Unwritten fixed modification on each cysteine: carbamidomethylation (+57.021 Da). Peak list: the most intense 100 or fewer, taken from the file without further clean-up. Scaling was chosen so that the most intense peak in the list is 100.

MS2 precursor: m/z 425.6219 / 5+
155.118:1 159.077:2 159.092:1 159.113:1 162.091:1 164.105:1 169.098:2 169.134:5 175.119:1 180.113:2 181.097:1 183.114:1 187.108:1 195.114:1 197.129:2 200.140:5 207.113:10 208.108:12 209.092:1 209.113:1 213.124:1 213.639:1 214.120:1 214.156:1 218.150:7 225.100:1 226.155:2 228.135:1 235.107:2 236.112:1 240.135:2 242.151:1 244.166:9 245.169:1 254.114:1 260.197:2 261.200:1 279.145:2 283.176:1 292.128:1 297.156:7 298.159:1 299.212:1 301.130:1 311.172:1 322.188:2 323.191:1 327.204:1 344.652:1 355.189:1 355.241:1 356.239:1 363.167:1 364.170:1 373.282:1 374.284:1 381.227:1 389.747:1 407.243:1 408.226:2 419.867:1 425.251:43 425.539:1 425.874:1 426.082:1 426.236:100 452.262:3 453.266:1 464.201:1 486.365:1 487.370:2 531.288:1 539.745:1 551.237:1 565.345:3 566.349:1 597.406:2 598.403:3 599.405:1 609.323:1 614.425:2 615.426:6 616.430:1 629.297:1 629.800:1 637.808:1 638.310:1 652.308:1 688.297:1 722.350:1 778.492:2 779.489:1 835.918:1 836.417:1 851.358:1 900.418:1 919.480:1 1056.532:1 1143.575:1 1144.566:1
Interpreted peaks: 159.092 = immonium W, 159.113 = a2, 169.098 = b2-H2O, 187.108 = b2, 226.155 = y2-H2O, 240.135 = b3-H2O, 244.166 = y2, 245.169 = y2 iso1, 283.176 = y5^2+, 311.172 = int. PVN, 322.188 = int. LAH, 323.191 = int. LAH iso1, 327.204 = int. VNL, 381.227 = y3, 452.262 = y4, 453.266 = y4 iso1, 565.345 = y5, 566.349 = y5 iso1, 722.350 = y12^2+, 835.918 = y14^2+, 836.417 = y14^2+ iso1, 919.480 = y8, 1056.532 = y9, 1143.575 = y10
Likeliest peptide: VSAPVNLYHSHD(-18.01)AWLAHPK [favoured, 80%] / VSAPVNLYHS(-18.01)HDAWLAHPK [outside chance, 5%]
Organism: Bombyx mori; Measured neutral mass: 2123.073 Da

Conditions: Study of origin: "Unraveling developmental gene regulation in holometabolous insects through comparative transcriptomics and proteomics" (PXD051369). Biological source: Bombyx mori. Experimental condition: material: whole animal; time: egg, freshly laid (white); stage: egg. Protease: trypsin. The instrument was Orbitrap Exploris 480, and the fragmentation method was HCD.